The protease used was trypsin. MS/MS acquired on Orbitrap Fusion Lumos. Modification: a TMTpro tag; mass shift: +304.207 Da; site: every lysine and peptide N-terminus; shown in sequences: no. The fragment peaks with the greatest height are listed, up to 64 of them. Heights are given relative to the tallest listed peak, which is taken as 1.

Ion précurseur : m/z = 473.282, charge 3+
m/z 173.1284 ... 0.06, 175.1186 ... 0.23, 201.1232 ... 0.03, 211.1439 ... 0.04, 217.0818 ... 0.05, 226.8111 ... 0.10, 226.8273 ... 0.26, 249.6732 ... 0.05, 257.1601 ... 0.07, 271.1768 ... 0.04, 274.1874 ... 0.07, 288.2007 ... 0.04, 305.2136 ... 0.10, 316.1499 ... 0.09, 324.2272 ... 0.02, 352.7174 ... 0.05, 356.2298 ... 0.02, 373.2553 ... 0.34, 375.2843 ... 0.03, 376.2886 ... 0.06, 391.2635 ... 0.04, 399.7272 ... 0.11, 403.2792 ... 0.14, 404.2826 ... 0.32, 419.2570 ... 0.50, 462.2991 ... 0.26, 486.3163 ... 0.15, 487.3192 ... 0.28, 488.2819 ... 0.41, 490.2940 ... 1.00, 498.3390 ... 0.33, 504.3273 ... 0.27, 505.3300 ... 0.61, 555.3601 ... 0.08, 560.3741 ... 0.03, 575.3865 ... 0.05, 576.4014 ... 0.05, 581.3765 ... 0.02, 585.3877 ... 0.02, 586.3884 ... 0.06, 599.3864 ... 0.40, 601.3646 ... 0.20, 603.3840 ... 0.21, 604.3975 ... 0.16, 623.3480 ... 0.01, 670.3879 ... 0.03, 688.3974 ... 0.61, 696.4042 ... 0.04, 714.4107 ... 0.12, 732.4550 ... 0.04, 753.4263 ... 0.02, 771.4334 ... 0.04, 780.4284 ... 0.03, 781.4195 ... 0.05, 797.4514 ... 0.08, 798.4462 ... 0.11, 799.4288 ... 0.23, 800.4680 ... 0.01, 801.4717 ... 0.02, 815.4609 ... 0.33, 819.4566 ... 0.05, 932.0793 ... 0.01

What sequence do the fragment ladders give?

The precursor's neutral mass is 1416.824 Da, given m/z 473.282 and charge 3+.

For the y series, read from the C-terminus and start from water plus a proton (19.018):
y1 175.1186: +156.1008 = R
y2 288.2007: +113.0821 = L/I
y4 498.3390: +210.1383 = possibly L/I + P
y5 599.3864: +101.0474 = T
y6 714.4107: +115.0243 = D
y7 815.4609: +101.0502 = T
MH+ - last y ion: 602.37 = a gap that this step does not resolve

In the b series, reading runs from the N-terminus and begins at a proton (1.007):
b1 419.2570: +418.2497 = N with the terminal +304.21
b2 490.2940: +71.0370 = A
b(n) 819.4566: +329.1626 = a gap that this step does not resolve

Given the precursor mass, the b ion at 490.2940 and the y ion at 815.4609 break bonds that are 113.08 apart: L/I

The steps fix NALTDT{210.1383}LR, where a mass stands for residues that they leave open. Read L as L or I.

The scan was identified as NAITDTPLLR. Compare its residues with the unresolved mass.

Gap 210.1383 -> PL (210.137)
Whole peptide: calculated 1416.826 Da, measured 1416.824.

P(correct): 0.99
Peak assignments: y1 at 175.1186, internal PL at 211.1439, internal TD at 217.0818, y4^2 at 249.6732, y2-NH3 at 271.1768, y2 at 288.2007, tag ion at 305.2136, internal PLL at 324.2272, a1 at 391.2635, b1 at 419.2570, a2 at 462.2991, b2 at 490.2940, y4 at 498.3390, a3 at 575.3865, y5-H2O at 581.3765, y5 at 599.3864, y6-H2O at 696.4042, y6 at 714.4107, y7-H2O at 797.4514, y7 at 815.4609, b5 at 819.4566
Apparently also in the isolation window: VTVQSLDVVR (3+), giving y2 at 274.1874, y3 at 373.2553, y4 at 488.2819, b2 at 505.3300, y5 at 601.3646, b3 at 604.3975, y6 at 688.3974, b4 at 732.4550